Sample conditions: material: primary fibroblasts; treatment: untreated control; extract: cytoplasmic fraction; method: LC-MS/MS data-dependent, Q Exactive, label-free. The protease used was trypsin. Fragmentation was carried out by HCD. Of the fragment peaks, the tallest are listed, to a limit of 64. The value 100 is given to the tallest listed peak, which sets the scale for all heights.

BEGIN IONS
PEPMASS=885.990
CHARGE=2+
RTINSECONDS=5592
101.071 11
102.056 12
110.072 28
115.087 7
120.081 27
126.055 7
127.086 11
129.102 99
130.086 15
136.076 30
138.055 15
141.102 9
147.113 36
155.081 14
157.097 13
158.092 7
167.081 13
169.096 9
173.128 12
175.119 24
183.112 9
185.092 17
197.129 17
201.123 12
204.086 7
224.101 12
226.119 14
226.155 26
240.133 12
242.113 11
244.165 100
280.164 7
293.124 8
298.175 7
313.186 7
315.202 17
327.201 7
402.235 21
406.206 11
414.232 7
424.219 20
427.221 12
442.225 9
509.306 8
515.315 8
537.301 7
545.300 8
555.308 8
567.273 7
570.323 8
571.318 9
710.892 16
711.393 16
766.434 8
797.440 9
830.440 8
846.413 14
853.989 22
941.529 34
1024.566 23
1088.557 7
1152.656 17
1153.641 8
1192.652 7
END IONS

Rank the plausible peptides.
  LSGPSLKM[Oxidation]PSLEISAPK (0.99)

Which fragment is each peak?
y2 (244.165), y1-H2O (129.102), y1 (147.113), y9 (941.529), y2-H2O (226.155), y10-CH4SO (1024.566), parent-CH4SO^2 (853.989), y4 (402.235), b5-H2O (424.219), y11-CH4SO (1152.656), y3 (315.202), y1-NH3 (130.086), b2 (201.123), b3-H2O (240.133), a2 (173.128), int SGP-H2O (224.101), E immonium (102.056), int SGP (242.113), b5 (442.225), b2-H2O (183.112), y5 (515.315), b6 (555.308), b8 (830.440), y3-NH3 (298.175), b6-H2O (537.301), b12-CH4SO (1192.652), y8-NH3^2 (414.232), y10 (1088.557)

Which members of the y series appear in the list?
y1, y2, y3, y4, y5, y9 and y10.

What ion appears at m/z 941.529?
The peak at m/z 941.529 comes from y9, that is, the last 9 residues (PSLEISAPK), charge 1+.

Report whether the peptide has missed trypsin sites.
Missed cleavage count: 1; located after K7.